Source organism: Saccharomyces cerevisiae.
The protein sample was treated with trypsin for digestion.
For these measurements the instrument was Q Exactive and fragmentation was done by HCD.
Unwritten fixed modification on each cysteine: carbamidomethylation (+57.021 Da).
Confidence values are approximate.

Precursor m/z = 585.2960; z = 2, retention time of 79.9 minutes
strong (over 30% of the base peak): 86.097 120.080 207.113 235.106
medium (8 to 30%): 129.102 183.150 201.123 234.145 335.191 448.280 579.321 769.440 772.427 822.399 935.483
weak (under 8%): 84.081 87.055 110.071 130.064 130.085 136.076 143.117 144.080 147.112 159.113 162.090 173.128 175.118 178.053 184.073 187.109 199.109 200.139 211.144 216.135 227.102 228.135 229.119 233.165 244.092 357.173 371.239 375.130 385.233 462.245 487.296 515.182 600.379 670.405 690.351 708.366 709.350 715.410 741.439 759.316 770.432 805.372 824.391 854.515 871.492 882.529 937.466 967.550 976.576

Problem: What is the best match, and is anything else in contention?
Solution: {"SFLNEMLTSK": "99%"}

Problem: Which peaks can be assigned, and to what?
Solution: immonium K-NH3 (84.081), immonium L/I (86.097), immonium N (87.055), immonium F (120.080), y(1)-H2O (129.102), y(1)-NH3 (130.085), y(1) (147.112), internal-LN-CO (200.139), a(2) (207.113), y(2)-H2O (216.135), internal-LN (228.135), y(2) (234.145), b(2) (235.106), internal-NE (244.092), y(3) (335.191), internal-NEM (375.130), y(4) (448.280), y(5) (579.321), y(6)-H2O (690.351), y(6) (708.366), y(7)-NH3 (805.372), y(7) (822.399), y(8) (935.483)

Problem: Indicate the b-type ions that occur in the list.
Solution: b2.

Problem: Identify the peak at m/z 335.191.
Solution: m/z 335.191 is due to y(3), that is, the last 3 residues (TSK), charge 1+.

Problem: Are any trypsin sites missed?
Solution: Count: 0.